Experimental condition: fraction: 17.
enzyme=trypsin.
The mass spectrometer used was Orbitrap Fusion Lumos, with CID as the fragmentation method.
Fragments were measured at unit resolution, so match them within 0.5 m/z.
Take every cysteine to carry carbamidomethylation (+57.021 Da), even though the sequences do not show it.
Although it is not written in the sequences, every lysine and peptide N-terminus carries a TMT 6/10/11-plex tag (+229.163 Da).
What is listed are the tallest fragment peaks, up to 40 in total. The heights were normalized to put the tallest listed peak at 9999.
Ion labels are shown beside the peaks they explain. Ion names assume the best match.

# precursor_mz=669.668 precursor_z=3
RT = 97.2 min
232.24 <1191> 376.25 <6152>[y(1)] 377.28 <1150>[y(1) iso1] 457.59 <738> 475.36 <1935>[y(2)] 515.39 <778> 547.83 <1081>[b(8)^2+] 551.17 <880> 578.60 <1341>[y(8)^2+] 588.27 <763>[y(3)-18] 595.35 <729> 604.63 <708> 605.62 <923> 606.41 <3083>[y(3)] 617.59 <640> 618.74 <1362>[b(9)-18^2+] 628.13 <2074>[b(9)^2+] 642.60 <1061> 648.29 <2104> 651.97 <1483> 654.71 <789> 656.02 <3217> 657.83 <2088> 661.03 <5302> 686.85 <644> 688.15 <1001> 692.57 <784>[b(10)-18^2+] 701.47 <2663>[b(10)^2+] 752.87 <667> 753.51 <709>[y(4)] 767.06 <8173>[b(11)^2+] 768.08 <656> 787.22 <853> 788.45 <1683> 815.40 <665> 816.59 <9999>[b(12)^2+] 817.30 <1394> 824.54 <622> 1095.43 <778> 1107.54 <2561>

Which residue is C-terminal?
K = lysine.

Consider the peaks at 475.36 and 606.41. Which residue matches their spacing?
The spacing of 131.05 matches methionine (M), whose residue mass is 131.04.

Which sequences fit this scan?
TFCVNGGECFMVK, 99%

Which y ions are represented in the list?
y1, y2, y3, y4 and y8.